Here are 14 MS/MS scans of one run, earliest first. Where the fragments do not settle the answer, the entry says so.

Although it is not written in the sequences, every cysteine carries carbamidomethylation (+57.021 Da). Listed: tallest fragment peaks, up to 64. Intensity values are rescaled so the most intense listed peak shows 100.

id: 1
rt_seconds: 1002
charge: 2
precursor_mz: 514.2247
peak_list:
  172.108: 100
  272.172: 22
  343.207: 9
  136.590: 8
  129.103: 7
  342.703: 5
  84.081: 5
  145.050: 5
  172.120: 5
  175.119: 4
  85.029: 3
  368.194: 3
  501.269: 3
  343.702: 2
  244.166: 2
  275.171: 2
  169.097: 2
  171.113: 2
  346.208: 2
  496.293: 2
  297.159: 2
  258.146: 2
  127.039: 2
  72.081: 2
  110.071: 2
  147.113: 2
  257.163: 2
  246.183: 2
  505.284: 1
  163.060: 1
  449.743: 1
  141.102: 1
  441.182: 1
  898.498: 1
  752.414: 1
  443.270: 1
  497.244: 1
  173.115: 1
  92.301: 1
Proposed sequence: none found
Measured neutral mass: 1026.435 Da

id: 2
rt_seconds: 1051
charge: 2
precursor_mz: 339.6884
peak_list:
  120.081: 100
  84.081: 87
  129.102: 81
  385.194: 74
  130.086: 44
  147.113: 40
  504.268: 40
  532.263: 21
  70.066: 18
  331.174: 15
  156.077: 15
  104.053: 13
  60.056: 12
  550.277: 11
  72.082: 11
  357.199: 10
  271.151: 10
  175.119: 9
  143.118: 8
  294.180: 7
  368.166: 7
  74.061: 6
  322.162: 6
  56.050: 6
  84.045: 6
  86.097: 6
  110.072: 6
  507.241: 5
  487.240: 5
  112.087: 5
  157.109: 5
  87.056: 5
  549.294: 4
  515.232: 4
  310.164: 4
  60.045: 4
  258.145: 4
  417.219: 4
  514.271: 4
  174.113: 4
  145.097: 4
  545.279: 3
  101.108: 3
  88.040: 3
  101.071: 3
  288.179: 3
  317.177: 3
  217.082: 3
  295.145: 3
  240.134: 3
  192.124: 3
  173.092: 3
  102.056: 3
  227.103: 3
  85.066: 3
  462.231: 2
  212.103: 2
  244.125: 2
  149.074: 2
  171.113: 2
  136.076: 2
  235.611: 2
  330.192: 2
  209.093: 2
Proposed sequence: no reliable match
Measured neutral mass: 677.362 Da

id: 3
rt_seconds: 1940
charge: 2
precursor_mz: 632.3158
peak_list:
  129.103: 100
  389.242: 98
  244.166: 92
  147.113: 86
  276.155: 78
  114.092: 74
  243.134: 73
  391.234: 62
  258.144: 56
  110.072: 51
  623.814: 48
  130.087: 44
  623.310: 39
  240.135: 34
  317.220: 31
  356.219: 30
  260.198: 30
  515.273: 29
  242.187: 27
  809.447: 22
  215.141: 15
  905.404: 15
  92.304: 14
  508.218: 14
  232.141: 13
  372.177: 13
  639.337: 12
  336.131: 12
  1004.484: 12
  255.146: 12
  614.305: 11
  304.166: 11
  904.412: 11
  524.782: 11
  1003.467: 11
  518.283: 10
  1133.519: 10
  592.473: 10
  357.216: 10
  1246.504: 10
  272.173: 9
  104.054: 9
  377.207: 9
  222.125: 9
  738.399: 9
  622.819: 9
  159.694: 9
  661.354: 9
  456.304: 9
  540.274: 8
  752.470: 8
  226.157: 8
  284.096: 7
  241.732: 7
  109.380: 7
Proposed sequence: ESHTAVVYTEK
Posterior probability: 98%
Competing matches: none in contention
Organism: Mus musculus
Measured neutral mass: 1262.617 Da
Residues whose order the peaks leave open: E1-T4
Peak labels: Imm-H = 110.072, y1-H2O = 129.103, y1-NH3 = 130.087, y1 = 147.113, y2-H2O = 258.144, y2 = 276.155, b3-H2O = 336.131, y3 = 377.207, b5-H2O = 508.218, y9-H2O^2+ = 515.273, y4 = 540.274, p-H2O^2+ = 623.310, p-H2O^2+ isotope = 623.814, y5 = 639.337, y6 = 738.399, y7 = 809.447

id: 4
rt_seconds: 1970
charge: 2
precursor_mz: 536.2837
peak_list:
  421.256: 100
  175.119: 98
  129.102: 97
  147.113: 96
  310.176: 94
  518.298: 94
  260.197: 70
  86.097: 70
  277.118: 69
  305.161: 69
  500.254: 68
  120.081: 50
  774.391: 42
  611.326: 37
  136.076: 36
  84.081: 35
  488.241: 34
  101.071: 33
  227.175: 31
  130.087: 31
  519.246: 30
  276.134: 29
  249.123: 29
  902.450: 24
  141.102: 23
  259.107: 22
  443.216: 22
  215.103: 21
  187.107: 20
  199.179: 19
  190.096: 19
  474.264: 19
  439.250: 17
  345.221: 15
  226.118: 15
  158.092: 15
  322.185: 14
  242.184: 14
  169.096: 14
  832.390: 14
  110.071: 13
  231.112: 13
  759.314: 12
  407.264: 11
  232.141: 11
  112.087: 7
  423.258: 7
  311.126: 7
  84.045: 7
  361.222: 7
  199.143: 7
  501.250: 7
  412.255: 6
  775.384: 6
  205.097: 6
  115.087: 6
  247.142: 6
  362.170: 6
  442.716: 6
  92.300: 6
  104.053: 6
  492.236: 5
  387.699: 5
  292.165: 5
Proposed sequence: not identified
Measured neutral mass: 1070.553 Da

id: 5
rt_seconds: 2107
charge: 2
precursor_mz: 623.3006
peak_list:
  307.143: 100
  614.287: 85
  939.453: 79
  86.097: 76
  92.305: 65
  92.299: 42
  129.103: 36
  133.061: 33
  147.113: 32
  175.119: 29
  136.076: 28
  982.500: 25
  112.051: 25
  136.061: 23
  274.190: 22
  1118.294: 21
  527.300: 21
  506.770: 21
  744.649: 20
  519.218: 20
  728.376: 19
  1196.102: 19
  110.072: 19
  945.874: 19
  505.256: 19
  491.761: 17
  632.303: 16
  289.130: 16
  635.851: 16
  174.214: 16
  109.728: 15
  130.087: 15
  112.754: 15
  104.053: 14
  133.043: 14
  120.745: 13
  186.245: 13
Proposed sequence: RVNEDIPDCK
Posterior probability: 80%
Competing matches: none in contention
Measured neutral mass: 1244.587 Da
Peak labels: Imm-L/I = 86.097, y1-H2O = 129.103, y1-NH3 = 130.087, Imm-C(cam) = 133.043, y1 = 147.113, y2-H2O = 289.130, y2 = 307.143, y4 = 519.218, b5 = 614.287, y5 = 632.303, b8 = 939.453

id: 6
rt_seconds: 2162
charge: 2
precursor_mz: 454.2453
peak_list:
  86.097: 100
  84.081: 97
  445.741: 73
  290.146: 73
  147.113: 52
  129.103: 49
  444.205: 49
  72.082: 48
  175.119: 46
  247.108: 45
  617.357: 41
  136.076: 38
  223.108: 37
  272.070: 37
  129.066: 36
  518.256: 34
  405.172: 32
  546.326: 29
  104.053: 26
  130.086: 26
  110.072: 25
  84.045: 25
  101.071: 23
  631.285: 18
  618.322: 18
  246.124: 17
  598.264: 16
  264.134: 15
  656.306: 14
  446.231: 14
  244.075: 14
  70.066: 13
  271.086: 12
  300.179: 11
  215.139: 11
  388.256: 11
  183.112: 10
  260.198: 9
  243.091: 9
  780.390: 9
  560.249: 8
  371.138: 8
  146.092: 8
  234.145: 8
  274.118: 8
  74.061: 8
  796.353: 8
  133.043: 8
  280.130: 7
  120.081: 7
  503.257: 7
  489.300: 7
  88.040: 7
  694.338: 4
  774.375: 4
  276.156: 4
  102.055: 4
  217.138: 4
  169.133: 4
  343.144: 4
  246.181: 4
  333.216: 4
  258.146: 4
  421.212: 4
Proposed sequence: no peptide assigned
Measured neutral mass: 906.476 Da

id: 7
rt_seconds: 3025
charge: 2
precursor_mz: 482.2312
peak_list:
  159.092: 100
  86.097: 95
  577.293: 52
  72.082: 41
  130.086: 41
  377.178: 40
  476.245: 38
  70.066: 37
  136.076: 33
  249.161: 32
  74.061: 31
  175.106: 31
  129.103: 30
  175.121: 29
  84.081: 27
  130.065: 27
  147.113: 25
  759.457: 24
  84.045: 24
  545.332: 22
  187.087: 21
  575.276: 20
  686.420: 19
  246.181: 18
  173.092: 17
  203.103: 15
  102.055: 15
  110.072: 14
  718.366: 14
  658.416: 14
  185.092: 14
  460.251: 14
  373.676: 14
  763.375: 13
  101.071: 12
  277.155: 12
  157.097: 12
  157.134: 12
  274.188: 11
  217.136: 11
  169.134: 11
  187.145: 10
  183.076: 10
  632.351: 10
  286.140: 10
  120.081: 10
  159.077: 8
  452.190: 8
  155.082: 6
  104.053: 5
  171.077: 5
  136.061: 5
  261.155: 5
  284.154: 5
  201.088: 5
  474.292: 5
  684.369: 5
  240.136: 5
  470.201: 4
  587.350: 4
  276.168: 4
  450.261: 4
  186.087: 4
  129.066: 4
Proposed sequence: EAWTVSDR
Posterior probability: 85%
Competing matches: none in contention
Organism: Mus musculus
Measured neutral mass: 962.448 Da
Residues whose order the peaks leave open: E1-A2, S6-D7
Peak labels: Imm-V = 72.082, Imm-T = 74.061, Imm-E-H2O = 84.045, a1 = 102.055, Imm-W = 159.092, a2 = 173.092, y1 = 175.121, b2-H2O = 183.076, b2 = 201.088, y6-NH3^2+ = 373.676, y3 = 377.178, b4-H2O = 470.201, y4 = 476.245, y5 = 577.293, y6 = 763.375

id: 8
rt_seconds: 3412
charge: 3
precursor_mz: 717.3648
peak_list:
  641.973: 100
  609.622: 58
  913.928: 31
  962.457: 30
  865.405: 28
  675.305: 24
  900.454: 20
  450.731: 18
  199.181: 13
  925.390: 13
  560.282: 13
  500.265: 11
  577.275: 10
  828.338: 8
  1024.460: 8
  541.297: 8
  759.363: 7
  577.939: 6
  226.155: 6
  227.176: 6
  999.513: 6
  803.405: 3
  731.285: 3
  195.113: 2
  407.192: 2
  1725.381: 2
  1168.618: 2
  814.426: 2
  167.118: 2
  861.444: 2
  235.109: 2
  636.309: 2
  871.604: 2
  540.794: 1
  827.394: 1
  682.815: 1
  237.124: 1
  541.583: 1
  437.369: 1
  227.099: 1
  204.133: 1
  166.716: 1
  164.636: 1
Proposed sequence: no peptide assigned
Measured neutral mass: 2149.073 Da

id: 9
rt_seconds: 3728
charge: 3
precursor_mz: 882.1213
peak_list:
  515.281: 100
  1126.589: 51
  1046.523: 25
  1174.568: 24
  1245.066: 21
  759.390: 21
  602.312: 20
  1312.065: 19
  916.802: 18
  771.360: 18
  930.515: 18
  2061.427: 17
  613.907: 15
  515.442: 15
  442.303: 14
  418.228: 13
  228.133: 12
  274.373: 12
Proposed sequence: unidentified
Measured neutral mass: 2643.342 Da

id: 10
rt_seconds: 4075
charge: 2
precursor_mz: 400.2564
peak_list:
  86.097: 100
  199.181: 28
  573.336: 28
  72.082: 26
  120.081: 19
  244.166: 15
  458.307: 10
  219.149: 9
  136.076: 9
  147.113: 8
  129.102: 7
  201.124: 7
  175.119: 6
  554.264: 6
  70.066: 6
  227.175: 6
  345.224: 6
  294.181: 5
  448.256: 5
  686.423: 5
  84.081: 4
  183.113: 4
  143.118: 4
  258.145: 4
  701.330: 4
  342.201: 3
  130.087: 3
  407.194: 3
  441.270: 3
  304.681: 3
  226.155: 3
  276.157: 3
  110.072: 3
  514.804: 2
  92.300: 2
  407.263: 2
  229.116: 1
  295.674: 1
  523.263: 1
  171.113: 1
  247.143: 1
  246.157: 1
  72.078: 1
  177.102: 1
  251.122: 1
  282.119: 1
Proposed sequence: LLDIVAR
Posterior probability: 90%
Competing matches: none in contention
Organism: Mus musculus
Measured neutral mass: 798.498 Da
Residues whose order the peaks leave open: none
Peak labels: Imm-V = 72.082, Imm-L/I = 86.097, int(VA-CO) = 143.118, int(VA) = 171.113, y1 = 175.119, a2 = 199.181, b2 = 227.175, y2 = 246.157, b3 = 342.201, y3 = 345.224, int(LDIV) = 441.270, y4 = 458.307, y5 = 573.336, y6 = 686.423

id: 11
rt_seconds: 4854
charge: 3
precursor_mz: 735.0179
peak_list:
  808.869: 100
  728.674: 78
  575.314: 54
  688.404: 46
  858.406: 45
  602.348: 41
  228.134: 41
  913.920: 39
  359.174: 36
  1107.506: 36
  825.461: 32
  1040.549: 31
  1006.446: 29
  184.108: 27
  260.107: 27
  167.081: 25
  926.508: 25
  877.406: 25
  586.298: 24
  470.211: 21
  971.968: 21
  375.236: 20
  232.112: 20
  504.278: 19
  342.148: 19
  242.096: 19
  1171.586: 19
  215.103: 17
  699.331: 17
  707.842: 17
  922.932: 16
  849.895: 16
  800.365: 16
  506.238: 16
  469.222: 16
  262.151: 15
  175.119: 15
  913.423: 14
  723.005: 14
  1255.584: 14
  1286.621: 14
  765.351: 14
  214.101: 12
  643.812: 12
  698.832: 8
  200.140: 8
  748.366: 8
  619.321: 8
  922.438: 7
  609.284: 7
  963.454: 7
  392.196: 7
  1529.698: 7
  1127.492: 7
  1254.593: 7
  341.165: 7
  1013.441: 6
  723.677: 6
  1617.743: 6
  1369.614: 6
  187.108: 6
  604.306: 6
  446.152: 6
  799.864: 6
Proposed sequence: none found
Measured neutral mass: 2202.032 Da

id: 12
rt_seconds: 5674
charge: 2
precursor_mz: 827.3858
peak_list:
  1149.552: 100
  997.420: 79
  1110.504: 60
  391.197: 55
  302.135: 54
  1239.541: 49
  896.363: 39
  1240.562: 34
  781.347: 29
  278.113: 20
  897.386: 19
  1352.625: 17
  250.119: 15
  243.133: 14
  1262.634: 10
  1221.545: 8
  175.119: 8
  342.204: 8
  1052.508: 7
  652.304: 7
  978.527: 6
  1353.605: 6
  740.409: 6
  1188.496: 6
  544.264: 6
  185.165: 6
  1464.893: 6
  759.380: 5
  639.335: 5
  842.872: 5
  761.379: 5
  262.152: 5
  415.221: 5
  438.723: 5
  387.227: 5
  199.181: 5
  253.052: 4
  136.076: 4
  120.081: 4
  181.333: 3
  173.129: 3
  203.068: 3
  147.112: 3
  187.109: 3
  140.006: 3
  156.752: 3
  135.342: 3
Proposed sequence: no confident match
Measured neutral mass: 1652.757 Da

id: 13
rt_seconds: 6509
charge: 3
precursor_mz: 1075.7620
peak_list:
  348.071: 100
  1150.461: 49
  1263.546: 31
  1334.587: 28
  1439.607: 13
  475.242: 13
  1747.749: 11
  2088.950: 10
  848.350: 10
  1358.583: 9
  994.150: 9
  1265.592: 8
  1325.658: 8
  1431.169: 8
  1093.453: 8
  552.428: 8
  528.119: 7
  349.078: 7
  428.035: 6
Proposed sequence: no reliable match
Measured neutral mass: 3224.264 Da

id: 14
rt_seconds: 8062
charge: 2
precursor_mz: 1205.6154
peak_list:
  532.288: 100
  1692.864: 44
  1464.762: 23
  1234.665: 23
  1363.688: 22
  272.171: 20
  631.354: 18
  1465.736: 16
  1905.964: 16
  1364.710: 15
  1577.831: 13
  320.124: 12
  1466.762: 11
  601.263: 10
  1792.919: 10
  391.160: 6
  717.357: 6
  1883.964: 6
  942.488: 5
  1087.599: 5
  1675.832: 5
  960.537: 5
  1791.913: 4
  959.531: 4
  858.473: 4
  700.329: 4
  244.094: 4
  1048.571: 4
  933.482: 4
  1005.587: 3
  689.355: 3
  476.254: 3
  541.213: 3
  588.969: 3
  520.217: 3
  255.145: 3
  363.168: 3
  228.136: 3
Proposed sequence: no reliable match
Measured neutral mass: 2409.216 Da

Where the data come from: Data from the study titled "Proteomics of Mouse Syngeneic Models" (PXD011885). The biological material was derived from Mus musculus. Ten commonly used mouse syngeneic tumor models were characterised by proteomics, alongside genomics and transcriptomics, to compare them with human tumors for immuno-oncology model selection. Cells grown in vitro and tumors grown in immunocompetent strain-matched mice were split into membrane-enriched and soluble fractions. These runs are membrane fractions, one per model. Recorded for this sample: strain: EMT6; tumor type: breast cancer; extract: membrane-enriched fraction. Digestion protease: trypsin. The instrument was Q Exactive, and the fragmentation method was HCD.